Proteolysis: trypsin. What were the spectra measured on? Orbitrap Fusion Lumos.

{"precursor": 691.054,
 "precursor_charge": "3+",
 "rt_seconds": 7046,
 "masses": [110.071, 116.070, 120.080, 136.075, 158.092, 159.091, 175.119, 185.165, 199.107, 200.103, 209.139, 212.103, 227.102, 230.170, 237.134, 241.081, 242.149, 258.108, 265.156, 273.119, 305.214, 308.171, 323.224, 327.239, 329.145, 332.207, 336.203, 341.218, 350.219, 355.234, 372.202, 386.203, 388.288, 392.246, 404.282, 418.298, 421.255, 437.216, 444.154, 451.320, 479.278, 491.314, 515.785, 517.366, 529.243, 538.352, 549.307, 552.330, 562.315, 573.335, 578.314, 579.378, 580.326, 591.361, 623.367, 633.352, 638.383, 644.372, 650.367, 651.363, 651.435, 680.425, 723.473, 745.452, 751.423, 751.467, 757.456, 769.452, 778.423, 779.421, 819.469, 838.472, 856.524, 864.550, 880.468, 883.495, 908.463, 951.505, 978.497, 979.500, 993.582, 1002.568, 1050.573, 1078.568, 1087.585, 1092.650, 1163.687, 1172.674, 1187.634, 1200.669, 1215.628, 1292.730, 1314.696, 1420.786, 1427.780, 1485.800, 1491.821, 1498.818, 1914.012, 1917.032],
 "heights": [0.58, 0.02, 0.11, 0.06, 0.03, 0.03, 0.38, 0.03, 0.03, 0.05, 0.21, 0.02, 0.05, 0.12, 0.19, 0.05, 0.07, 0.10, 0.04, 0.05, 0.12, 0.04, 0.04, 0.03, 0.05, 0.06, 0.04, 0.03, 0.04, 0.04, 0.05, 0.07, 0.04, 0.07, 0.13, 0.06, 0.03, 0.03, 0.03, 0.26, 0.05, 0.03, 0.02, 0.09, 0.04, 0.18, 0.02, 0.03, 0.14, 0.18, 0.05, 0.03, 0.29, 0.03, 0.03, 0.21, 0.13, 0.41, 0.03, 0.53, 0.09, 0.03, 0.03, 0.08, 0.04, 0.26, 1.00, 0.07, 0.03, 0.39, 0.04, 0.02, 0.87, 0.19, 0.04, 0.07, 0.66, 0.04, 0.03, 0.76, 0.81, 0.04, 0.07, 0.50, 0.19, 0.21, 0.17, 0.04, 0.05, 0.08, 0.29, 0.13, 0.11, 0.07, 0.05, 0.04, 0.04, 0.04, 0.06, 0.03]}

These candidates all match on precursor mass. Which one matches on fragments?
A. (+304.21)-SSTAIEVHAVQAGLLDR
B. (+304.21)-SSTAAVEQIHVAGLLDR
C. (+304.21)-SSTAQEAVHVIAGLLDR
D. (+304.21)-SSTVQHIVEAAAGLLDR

The answer is C. b and y ions with a match: 14 for A, 14 for B, 24 for C and 10 for D.

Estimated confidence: secure
Fragment matches:
- 757.456: y7
- 856.524: y8
- 993.582: y9
- 979.500: b7
- 908.463: b6
- 110.071: imm. H
- 651.363: b4
- 1078.568: b8
- 644.372: y6
- 779.421: b5
- 175.119: y1
- 1215.628: b9
- 580.326: b3
- 209.139: internal VH-CO
- 1092.650: y10
- 633.352: b4-H2O
- 237.134: internal VH
- 573.335: y5
- 1163.687: y11
- 562.315: b3-H2O
- 1292.730: y12
- 305.214: intact tag
- 1314.696: b10
- 258.108: internal QE
- 1050.573: a8
- 1420.786: y13
- 242.149: internal IAG
- 392.246: b1
- 386.203: y3-NH3
- 479.278: b2
- 329.145: internal AQE
- 1187.634: a9
- 200.103: internal AQ
- 273.119: y2-NH3
- 1427.780: b11
- 355.234: internal IAGL
- 880.468: a6
- 951.505: a7
- 308.171: internal AVH
- 751.423: a5
- 1491.821: y14
- 350.219: internal HVI
- 336.203: internal VHV
- 1498.818: b12
- 623.367: a4
- 341.218: internal VIAG
- 158.092: y1-NH3
- 778.423: b13++
- 437.216: internal EAVH
- 552.330: a3
- 421.255: internal HVIA
Apparently also in the isolation window: (+304.21)-VSFLIPEC(+57.02)GLLSK(+304.21), charge 3, m/z 691.08; its peaks: y1 451.320, b2 491.314, y2 538.352, b3 638.383, y3 651.435, b4 751.467, b5 864.550